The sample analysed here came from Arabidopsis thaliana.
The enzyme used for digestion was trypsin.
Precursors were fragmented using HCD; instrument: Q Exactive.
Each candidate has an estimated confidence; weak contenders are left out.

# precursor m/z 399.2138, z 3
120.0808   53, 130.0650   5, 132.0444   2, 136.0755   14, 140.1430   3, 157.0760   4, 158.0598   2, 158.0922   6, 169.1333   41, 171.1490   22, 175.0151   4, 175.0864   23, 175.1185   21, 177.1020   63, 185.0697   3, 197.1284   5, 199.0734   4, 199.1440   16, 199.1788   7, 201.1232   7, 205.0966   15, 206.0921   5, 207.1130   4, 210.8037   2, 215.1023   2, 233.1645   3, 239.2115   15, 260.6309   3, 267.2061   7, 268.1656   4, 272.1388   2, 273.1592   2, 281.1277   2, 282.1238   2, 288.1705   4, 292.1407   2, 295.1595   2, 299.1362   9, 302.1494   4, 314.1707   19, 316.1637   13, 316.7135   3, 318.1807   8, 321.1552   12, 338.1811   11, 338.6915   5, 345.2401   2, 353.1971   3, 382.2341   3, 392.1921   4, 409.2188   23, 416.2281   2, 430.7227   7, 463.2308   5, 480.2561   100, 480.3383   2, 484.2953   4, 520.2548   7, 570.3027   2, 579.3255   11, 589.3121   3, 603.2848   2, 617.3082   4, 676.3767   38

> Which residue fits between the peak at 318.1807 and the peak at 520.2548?
The residue matching the gap of 202.0741 is tryptophan (W) with oxidation, residue mass 202.0742.

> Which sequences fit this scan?
GFIW(+15.99)PVAAYR, 0.90

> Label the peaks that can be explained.
imm. F (120.0808); imm. Y (136.0755); y1-17 (158.0922); internal PV-28 (169.1333); y1 (175.1185); a2 (177.1020); internal PV (197.1284); b2 (205.0966); internal PVA (268.1656); internal IW(+15.99)-28 (288.1705); internal IW(+15.99) (316.1637); b3 (318.1807); y2-17 (321.1552); y2 (338.1811); y6^2 (338.6915); y3-17 (392.1921); y3 (409.2188); y4-17 (463.2308); y4 (480.2561); b4 (520.2548); y5 (579.3255); a5 (589.3121); b5 (617.3082); y6 (676.3767)

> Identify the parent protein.
Photosystem I reaction center subunit III, chloroplastic (PSAF, Q9SHE8), residues 200 to 209 (not unique: other genes encoding it, 1).

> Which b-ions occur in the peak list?
b2, b3, b4 and b5.

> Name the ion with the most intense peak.
The annotation at m/z 480.2561 is y4, which stands for the last 4 residues (AAYR), charge 1+.

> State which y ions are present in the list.
y1, y2, y3, y4, y5 and y6.